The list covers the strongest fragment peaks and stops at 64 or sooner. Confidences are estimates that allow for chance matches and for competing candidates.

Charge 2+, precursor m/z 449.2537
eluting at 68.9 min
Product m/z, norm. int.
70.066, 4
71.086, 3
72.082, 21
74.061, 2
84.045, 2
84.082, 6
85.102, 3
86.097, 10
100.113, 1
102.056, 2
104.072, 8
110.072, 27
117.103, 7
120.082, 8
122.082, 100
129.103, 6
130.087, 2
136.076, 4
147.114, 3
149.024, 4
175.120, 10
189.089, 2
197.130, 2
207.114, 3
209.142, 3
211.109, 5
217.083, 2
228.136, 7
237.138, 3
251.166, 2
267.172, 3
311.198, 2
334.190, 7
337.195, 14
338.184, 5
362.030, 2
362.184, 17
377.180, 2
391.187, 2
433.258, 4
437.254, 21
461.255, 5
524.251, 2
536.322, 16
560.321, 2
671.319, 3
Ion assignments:
175.120,y1
338.184,y2
437.254,y3
536.322,y4
337.195,y5^2
362.184,b3
461.255,b4
560.321,b5
207.114,b2-H2O
84.045,a1
197.130,a2
334.190,a3
433.258,a4
209.142,internal HV-CO
237.138,internal HV
72.082,imm(V)
86.097,imm(L/I)
110.072,imm(H)
136.076,imm(Y)
Putative peptide: (-17.03)-QLHVVYR - 0.99
PTMs: cyclisation to pyroglutamate on the N-terminus
Molecular formula: C42H64N12O10
Precursor mass error: +6.7 ppm
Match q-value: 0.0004
Measured neutral mass: 896.493 Da

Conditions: Species listed for the study: Ixodes scapularis and Oryctolagus cuniculus. Recorded for this sample: extract: urea protein extract, trypsin digest. The digesting enzyme was trypsin. Mass spectrometer used: Q Exactive HF.